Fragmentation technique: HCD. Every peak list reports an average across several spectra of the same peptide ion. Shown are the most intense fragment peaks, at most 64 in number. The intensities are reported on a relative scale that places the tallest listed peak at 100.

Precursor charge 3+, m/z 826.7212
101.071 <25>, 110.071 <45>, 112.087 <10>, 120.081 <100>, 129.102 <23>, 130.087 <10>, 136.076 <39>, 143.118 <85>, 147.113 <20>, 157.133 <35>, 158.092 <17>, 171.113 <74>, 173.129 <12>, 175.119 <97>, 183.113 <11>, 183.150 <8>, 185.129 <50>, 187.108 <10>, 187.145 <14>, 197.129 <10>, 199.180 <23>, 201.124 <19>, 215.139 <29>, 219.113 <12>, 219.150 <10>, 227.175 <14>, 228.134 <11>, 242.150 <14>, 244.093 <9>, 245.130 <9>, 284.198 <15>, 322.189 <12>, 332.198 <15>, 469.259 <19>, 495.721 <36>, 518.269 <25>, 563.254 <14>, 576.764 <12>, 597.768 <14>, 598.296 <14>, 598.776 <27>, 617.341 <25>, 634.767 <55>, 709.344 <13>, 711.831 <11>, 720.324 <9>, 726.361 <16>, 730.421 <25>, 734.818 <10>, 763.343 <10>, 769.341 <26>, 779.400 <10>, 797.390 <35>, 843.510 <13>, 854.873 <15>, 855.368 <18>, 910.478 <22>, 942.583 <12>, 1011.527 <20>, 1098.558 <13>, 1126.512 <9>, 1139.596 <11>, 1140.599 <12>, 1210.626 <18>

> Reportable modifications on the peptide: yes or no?
Yes. What should be reported: a potassium ion in place of a proton on E9.

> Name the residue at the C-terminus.
Arginine, symbol R.

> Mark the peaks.
Imm-F 120.081
y(1) 175.119
b(11)^2+ 634.767
b(2) 185.129
Imm-H 110.071
Imm-Y 136.076
b(9)^2+ 495.721
a(2) 157.133
y(6) 797.390
internal-TL 215.139
Imm-Q 101.071
y(7) 910.478
y(8) 1011.527
y(3) 469.259
internal-VT 201.124
y(10) 1210.626
y(1)-17 158.092
y(5) 726.361
b(3) 332.198
internal-TL-28 187.145
y(4) 598.296
y(5)-17 709.344
internal-VT-28 173.129
y(9) iso1 1140.599
y(2) 322.189
internal-AF 219.113
y(9) 1139.596
internal-VT-18 183.113
internal-TL-18 197.129
Imm-R-17 112.087
y(6)-18 779.400

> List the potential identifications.
* IAFVTGHPEYDAQTLAQEFFR, carrying a potassium ion in place of a proton (+37.956 Da) at an undetermined site (confident)